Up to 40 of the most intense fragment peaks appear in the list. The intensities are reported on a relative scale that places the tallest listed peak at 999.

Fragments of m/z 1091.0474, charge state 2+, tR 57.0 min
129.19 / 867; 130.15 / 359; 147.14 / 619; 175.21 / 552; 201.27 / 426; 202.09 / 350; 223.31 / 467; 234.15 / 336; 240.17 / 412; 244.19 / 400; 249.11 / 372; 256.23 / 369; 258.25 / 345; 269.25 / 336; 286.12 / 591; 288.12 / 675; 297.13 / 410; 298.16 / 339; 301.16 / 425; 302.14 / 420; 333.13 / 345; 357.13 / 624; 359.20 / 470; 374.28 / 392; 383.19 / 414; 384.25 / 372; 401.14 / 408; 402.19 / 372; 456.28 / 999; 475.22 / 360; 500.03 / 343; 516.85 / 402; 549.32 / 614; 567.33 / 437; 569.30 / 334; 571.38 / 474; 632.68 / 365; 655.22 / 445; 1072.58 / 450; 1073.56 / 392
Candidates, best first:
1. KSSVVLDDGLVQDEFSESVK [0.60]
Peak labels: 147.14 -> y1 +K, 333.13 -> y3 +SV, 549.32 -> y5 +SE, 129.19 -> y1-H2O, 286.12 -> b3-NH3

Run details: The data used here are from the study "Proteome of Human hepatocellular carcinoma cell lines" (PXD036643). The sample was taken from Homo sapiens. Experimental condition: run type: fraction series; strain: HCCLM3; material: cultured cells; health: hepatocellular carcinoma; medium: DMEM with 10% fetal bovine serum; extract: whole-cell lysate tryptic peptides, high-pH reversed-phase fractionated; fraction: 3. Digest: trypsin. Mass spectrometer: Q Exactive HF. Fragmentation method: HCD. Fragment tolerance: 0.5 m/z.